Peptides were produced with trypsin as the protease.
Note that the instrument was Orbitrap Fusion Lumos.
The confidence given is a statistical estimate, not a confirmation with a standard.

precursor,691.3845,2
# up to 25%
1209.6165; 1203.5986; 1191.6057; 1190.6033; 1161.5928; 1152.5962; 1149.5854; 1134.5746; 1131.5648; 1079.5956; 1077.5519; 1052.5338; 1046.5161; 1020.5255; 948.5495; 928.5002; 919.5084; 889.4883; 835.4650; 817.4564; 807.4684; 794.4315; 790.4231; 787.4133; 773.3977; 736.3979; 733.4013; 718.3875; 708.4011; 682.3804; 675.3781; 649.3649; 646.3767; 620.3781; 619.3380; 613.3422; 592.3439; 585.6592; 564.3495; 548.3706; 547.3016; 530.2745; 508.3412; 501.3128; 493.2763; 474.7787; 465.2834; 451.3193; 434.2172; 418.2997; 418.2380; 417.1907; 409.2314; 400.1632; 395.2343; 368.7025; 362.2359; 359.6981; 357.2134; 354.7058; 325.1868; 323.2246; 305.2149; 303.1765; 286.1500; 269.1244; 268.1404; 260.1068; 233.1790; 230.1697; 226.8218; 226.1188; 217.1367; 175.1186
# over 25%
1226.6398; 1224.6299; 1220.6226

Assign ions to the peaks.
[(835.4650, "b6"), (736.3979, "b5"), (948.5495, "b7"), (175.1186, "y1"), (790.4231, "y7"), (493.2763, "b2"), (718.3875, "b5-H2O"), (286.1500, "y2-NH3"), (362.2359, "b1"), (592.3439, "b3"), (417.1907, "y3-NH3"), (1020.5255, "y9"), (817.4564, "b6-H2O"), (889.4883, "y8"), (434.2172, "y3"), (1079.5956, "b8"), (303.1765, "y2"), (649.3649, "b4"), (547.3016, "y4"), (682.3804, "p-H2O 2+"), (305.2149, "whole tag"), (807.4684, "a6"), (733.4013, "y6"), (530.2745, "y4-NH3"), (708.4011, "a5"), (357.2134, "int(GSVL)"), (465.2834, "a2"), (564.3495, "a3"), (773.3977, "y7-NH3")]

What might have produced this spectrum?
[TMTpro]-GMVGSVLMQR
Match confidence: 99%
Close rivals: n/a

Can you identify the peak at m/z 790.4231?
m/z 790.4231 = y7; the last 7 residues (GSVLMQR), charge 1+.

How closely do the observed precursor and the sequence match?
m/z (calc) = 691.3844; error = +0.2 ppm.